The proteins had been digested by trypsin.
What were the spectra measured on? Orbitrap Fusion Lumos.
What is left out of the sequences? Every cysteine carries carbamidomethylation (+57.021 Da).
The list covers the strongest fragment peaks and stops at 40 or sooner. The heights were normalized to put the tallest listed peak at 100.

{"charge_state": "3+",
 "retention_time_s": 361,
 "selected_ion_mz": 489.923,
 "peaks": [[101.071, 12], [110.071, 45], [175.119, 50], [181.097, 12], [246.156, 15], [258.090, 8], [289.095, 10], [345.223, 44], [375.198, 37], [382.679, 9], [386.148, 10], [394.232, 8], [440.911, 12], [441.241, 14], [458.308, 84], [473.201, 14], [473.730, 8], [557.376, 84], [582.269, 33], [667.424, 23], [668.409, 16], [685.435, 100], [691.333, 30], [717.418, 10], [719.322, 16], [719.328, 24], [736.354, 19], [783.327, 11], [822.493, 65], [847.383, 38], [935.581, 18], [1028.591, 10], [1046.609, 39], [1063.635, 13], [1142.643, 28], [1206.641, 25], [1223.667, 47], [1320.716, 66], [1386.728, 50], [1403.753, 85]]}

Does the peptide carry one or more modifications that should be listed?
Yes. To report: oxidation on M1.

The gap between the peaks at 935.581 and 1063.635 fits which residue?
Delta = 128.054; match: glutamine (Q) (residue mass 128.059).

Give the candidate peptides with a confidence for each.
1. M[Oxidation]PCQLHQVIVAR - very strong

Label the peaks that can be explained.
{"y(1)+": 175.12, "y(2)+": 246.16, "y(3)+": 345.22, "y(4)+": 458.31, "y(5)+": 557.38, "y(6)+": 685.44, "y(7)+": 822.49, "y(8)+": 935.58, "y(9)+": 1063.64, "y(10)+": 1223.67, "y(11)+": 1320.72, "y(11)+++": 440.91, "b(6)+": 783.33, "y(6)-NH3+": 668.41, "y(9)-NH3+": 1046.61, "y(10)-NH3+": 1206.64, "b(2)-CH4SO+": 181.10, "b(5)-CH4SO+": 582.27, "b(6)-CH4SO+": 719.33, "b(7)-CH4SO+": 847.38, "int PC": 258.09, "int CQ": 289.10, "int PCQ": 386.15, "imm. Q": 101.07, "imm. H": 110.07, "y(11)+++ 13C": 441.24}